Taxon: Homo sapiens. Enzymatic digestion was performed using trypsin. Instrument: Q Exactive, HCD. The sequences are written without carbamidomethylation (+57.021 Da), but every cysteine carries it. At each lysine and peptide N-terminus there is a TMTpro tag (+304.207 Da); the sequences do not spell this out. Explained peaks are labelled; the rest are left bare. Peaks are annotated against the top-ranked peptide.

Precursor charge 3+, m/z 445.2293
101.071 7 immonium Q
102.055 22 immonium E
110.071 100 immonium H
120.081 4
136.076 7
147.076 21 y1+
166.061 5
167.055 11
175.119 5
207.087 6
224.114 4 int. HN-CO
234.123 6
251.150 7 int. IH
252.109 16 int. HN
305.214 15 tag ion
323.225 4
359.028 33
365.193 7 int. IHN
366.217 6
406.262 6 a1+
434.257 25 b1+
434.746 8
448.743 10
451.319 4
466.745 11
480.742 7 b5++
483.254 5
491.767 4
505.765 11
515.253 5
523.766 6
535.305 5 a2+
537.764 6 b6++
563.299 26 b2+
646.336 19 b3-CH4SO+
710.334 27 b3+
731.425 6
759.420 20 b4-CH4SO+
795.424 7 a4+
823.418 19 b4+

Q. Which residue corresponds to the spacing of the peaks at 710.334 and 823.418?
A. A difference of 113.084 is observed; it matches leucine or isoleucine (L/I), residue mass 113.084.

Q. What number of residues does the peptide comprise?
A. The peptide is 8 residues long.

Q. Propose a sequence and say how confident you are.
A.
1. EEM[Oxidation]IHNLQ, probability 99%

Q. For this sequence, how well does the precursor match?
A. Theoretical m/z = 445.2296, thus error = -0.6 ppm.